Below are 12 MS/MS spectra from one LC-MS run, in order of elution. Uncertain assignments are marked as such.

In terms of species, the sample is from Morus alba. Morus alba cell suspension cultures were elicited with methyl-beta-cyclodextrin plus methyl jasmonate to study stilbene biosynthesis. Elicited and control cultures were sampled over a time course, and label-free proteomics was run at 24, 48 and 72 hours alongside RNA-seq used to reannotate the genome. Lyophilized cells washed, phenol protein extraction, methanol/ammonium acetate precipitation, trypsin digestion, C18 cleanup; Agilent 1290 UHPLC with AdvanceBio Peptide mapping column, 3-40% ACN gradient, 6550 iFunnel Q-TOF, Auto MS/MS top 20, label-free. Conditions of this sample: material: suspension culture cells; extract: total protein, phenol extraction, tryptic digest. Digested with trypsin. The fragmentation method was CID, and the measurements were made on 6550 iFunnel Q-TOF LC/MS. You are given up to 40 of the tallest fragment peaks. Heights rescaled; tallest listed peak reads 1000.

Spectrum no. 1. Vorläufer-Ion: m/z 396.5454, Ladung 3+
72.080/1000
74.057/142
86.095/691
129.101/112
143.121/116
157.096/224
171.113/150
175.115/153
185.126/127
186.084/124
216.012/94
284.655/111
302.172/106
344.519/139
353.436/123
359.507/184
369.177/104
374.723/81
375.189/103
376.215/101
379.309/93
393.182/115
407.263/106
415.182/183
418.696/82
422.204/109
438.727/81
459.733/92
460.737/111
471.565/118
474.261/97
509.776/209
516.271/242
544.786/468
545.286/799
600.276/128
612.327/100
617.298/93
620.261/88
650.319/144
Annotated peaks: no ion series assigned
Suggested sequence: unidentified
Precursor neutral mass: 1186.614 Da

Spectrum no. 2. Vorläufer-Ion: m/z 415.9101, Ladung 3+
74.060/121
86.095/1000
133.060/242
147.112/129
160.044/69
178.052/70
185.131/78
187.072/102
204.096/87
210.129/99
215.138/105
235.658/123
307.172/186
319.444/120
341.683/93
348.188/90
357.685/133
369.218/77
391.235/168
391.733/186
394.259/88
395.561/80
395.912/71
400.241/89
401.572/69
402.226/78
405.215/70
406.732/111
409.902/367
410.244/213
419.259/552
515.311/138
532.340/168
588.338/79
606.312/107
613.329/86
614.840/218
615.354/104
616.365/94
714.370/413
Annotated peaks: no ion series assigned
Suggested sequence: no reliable match
Precursor neutral mass: 1244.708 Da

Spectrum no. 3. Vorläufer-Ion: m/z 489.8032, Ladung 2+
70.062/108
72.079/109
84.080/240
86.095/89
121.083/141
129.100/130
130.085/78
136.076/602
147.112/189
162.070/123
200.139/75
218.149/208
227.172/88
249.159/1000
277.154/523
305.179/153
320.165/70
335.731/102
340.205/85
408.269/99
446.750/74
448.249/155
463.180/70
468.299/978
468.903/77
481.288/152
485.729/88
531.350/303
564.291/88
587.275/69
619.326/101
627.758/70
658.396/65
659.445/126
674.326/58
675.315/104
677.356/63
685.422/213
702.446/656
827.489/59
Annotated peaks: 147.112 y1; 218.149 y2; 305.179 y3; 531.350 y5; 702.446 y6; 408.269 y7++; 277.154 b2; 448.249 b3; 129.100 y1-H2O; 130.085 y1-NH3; 200.139 y2-H2O; 685.422 y6-NH3; 249.159 a2; 481.288 p-NH3++; 227.172 int. LL; 84.080 immonium K-NH3; 86.095 immonium L/I; 136.076 immonium Y
Suggested sequence: YIK(+43.01)LLSAK
Assignment confidence: 90%
Monoisotopic mass: 977.5910 Da; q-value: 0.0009; Precursor neutral mass: 977.592 Da; Residues whose order the peaks leave open: none

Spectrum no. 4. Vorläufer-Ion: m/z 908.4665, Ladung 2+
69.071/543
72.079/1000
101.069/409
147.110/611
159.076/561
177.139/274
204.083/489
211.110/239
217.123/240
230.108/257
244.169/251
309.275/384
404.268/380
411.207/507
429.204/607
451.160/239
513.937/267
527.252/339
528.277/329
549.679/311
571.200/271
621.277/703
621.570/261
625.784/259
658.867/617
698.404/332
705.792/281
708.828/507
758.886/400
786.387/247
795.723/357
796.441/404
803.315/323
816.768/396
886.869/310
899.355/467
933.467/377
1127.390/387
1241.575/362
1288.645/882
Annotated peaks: no ion series assigned
Suggested sequence: none found
Precursor neutral mass: 1814.918 Da

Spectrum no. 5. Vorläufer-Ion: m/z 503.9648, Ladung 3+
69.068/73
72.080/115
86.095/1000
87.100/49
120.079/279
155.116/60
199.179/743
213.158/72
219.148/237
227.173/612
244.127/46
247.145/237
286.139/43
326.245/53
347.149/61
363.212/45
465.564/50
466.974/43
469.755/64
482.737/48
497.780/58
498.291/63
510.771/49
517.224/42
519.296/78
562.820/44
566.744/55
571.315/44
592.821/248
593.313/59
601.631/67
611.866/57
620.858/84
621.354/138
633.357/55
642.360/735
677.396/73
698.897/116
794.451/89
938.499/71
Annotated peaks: 794.451 y6; 938.499 y8; 469.755 y8++; 519.296 y9++; 592.821 y10++; 642.360 y11++; 698.897 y12++; 227.173 b2; 326.245 b3; 510.771 y9-NH3++; 633.357 y11-H2O++; 199.179 a2; 498.291 p-NH3+++; 213.158 int. IV; 219.148 int. VF-CO; 244.127 int. VGS; 247.145 int. VF; 72.080 immonium V; 86.095 immonium L/I; 120.079 immonium F
Suggested sequence: IIVFVGSPIKHEK(+43.01)
Assignment confidence: 75%
Alternatives: IIVFVGSPIK(+43.01)HEK (10%)
The doubt is over which residue is modified.
Precursor neutral mass: 1508.873 Da

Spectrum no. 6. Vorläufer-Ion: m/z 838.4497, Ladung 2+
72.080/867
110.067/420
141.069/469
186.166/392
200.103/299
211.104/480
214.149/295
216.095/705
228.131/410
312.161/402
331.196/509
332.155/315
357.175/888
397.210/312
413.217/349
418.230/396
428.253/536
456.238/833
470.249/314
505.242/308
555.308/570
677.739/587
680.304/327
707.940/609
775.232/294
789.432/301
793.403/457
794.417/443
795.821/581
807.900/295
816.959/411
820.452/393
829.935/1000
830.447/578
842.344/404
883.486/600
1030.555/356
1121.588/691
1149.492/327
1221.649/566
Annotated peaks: 331.196 y3; 418.230 y4; 793.403 y7; 397.210 y7++; 1121.588 y10; 228.131 b2; 357.175 b3; 456.238 b4; 555.308 b5; 883.486 b8; 1030.555 b9; 211.104 b2-NH3; 829.935 p-NH3++; 216.095 int. SQ; 72.080 immonium V
Suggested sequence: VQEVVSQIFGK(+43.01)SPSK
Assignment confidence: 90%
Monoisotopic mass: 1674.8941 Da; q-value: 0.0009; Precursor neutral mass: 1674.885 Da; Residues whose order the peaks leave open: V1-Q2, S6-I8, G10-K11, P13-K15

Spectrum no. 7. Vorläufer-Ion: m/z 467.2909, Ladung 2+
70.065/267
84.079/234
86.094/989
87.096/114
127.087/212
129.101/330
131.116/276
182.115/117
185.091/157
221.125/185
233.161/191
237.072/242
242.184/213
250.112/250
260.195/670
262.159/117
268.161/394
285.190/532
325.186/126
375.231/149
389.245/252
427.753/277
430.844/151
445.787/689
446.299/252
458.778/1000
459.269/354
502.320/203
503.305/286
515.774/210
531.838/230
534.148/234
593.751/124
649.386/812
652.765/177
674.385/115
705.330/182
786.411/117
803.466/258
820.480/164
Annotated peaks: 260.195 y2; 502.320 y4; 649.386 y5; 820.480 y6; 285.190 b2; 674.385 b5; 129.101 y1-H2O; 242.184 y2-H2O; 803.466 y6-NH3; 268.161 b2-NH3; 458.778 p-NH3++; 86.094 immonium L/I; 87.096 immonium L/I isotope
Suggested sequence: LK(+43.01)FLELK
Assignment confidence: 90%
Monoisotopic mass: 932.5695 Da; Precursor neutral mass: 932.567 Da; Residues whose order the peaks leave open: L4-E5, L6-K7

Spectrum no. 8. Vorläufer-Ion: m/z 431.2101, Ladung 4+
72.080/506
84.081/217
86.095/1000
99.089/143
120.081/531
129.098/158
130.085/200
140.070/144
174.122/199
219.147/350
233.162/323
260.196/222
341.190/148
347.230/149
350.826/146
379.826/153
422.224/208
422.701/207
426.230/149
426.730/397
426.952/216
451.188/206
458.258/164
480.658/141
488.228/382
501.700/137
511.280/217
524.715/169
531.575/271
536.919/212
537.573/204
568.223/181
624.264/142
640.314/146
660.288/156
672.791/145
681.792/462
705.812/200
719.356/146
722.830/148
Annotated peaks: 260.196 y2; 347.230 y3; 451.188 y8++; 524.715 y9++; 681.792 y13++; 130.085 y1-NH3; 458.258 y4-NH3; 672.791 y13-H2O++; 722.830 y14-NH3++; 233.162 a2; 426.952 p-NH3++++; 72.080 immonium V; 84.081 immonium K-NH3; 86.095 immonium L/I; 120.081 immonium F
Suggested sequence: LFVGGLSFGTDDQSLK with a potassium ion in place of a proton (+37.956 Da); the site is not settled
Assignment confidence: 40%
Precursor neutral mass: 1720.811 Da

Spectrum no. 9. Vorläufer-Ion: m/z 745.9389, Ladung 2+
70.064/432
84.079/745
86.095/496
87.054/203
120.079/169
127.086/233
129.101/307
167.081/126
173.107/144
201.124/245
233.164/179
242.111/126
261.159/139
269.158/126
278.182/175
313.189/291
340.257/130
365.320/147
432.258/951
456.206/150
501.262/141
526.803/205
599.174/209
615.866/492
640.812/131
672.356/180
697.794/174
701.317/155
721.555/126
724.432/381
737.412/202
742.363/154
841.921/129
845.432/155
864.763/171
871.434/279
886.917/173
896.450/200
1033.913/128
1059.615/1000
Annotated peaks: no ion series assigned
Suggested sequence: not identified
Precursor neutral mass: 1489.863 Da

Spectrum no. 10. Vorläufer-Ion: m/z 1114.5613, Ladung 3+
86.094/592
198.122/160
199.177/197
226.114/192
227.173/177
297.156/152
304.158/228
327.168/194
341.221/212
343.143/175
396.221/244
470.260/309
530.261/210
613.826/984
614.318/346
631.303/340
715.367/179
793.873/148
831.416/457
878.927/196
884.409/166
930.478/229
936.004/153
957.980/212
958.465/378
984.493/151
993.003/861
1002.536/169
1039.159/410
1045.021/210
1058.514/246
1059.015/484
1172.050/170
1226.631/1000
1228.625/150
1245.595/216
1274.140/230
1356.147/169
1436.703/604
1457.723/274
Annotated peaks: 304.158 y2; 530.261 y4; 631.303 y5; 831.416 y7; 930.478 y8; 1226.631 y11; 613.826 y11++; 1245.595 y24++; 1274.140 y25++; 1436.703 y28++; 227.173 b2; 341.221 b3; 470.260 b4; 1457.723 b14; 984.493 y9-NH3; 199.177 a2; 297.156 int. PQA; 396.221 int. PQAV; 86.094 immonium L/I
Suggested sequence: LINEPVEGGEGNLLGQLSAAMPQAVTVTPEER with a sodium ion in place of a proton (+21.982 Da) (unlocalised)
Assignment confidence: 40%
Precursor neutral mass: 3340.662 Da

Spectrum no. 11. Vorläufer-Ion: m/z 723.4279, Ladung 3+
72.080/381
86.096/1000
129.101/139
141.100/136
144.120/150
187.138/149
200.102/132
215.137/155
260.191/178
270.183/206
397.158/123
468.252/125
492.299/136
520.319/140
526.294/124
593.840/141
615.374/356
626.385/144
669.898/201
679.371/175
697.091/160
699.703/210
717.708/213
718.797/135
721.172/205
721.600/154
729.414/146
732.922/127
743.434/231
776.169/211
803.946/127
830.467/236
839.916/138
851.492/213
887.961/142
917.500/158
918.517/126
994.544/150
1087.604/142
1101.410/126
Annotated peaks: 260.191 y2; 615.374 y7; 743.434 y9; 830.467 y10; 917.500 y11; 1087.604 y13; 593.840 y14++; 215.137 b2; 626.385 b12++; 669.898 b13++; 129.101 y1-H2O; 851.492 b8-H2O; 732.922 b15-H2O++; 803.946 b17-H2O++; 200.102 int. GAA; 72.080 immonium V; 86.096 immonium L/I
Suggested sequence: TLALK(+43.01)EGLLVGISSGAAAAAAIK
Assignment confidence: 40%
Precursor neutral mass: 2167.262 Da

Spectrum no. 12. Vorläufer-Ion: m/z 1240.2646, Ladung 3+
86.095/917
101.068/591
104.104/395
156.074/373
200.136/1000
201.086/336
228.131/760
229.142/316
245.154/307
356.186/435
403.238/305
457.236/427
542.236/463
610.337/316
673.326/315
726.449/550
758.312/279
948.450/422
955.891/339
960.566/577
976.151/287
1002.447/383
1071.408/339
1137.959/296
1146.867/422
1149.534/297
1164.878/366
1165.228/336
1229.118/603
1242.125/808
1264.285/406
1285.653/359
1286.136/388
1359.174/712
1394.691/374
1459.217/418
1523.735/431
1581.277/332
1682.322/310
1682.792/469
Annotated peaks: 726.449 y8; 960.566 y10; 1242.125 y23++; 1285.653 y24++; 1359.174 y25++; 1394.691 y26++; 1459.217 y27++; 1523.735 y28++; 1682.322 y31++; 228.131 b2; 356.186 b3; 457.236 b4; 673.326 b6; 1002.447 b9; 1149.534 b10; 542.236 b5-H2O; 200.136 a2; 201.086 int. EA; 86.095 immonium L/I
Suggested sequence: NIQTCLEEAFSPYGISDWNSVFWAPHPGGAAIIK
Assignment confidence: 90%
Monoisotopic mass: 3717.7926 Da; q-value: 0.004; Precursor neutral mass: 3717.772 Da; Residues whose order the peaks leave open: N1-I2, C5-L6, P12-A24, P25-H26, P27-K34